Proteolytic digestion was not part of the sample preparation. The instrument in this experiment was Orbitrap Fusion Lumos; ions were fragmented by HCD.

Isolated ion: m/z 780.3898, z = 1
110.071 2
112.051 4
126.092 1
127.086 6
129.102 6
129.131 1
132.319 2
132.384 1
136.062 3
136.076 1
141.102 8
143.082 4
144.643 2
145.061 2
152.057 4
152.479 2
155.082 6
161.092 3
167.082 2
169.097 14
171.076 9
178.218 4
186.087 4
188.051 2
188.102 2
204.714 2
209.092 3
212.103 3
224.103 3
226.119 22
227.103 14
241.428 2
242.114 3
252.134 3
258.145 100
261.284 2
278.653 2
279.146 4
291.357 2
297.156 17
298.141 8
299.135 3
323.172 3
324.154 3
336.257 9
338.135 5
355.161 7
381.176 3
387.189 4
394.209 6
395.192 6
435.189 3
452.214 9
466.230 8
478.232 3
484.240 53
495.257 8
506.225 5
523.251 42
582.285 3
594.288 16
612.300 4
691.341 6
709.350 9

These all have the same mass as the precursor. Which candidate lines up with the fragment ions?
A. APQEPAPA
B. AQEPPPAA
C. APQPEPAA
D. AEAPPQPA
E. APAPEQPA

C (APQPEPAA). The b and y ions that match come to 9 for A, 5 for B, 11 for C, 4 for D and 6 for E.

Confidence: firm
Annotated peaks:
- a2, 141.102
- y2-H2O, 143.082
- y2, 161.092
- b2, 169.097
- PE-H2O internal, 209.092
- PQ internal, 226.119
- PE internal, 227.103
- y3, 258.145
- b3, 297.156
- EPA internal, 298.141
- PQP internal, 323.172
- PEP internal, 324.154
- QPE internal, 355.161
- y4, 387.189
- b4, 394.209
- PEPA internal, 395.192
- PQPE internal, 452.214
- y5-H2O, 466.230
- y5, 484.240
- a5, 495.257
- b5-NH3, 506.225
- b5, 523.251
- y6-H2O, 594.288
- y6, 612.300
- b7, 691.341
- y7, 709.350